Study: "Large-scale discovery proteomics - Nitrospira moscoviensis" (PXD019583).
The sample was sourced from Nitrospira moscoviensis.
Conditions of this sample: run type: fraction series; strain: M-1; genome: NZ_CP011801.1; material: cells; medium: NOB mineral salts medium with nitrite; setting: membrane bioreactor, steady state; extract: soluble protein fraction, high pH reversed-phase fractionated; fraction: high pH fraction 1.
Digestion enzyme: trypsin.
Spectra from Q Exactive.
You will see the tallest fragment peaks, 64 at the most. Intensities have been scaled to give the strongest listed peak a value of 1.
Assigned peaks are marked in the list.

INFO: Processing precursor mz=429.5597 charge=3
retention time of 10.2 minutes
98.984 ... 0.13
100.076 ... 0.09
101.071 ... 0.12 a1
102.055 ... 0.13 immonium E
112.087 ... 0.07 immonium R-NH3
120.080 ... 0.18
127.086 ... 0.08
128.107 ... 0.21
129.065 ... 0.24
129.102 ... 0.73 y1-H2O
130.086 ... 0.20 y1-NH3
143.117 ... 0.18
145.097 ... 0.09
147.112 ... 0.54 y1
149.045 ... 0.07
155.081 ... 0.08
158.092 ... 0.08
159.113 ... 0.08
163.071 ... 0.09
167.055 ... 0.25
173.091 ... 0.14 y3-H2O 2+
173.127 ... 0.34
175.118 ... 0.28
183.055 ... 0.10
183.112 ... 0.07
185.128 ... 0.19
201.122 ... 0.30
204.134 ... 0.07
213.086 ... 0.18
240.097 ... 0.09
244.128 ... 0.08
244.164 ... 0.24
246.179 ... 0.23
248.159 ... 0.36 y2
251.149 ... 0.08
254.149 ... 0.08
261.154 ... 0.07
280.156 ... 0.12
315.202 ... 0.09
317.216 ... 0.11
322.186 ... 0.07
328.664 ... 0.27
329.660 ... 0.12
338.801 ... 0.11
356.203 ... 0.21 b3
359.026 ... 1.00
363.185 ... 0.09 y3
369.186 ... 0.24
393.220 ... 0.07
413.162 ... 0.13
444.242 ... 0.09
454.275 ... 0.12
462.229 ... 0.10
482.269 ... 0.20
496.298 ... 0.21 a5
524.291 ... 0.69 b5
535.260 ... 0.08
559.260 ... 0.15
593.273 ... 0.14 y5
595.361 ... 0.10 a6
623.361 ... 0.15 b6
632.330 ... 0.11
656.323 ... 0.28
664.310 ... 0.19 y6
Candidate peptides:
  QRAPAVATEDTK (0.99)
Formula: C53H91N17O20
Calculated mass: 1285.6626 Da
Matched intensity: 35%
Cleavages seen: 7 of 11
Protein's organism: Nitrospira moscoviensis
Residues the ladder does not order: Q1-A3, P4-A5, T8-E9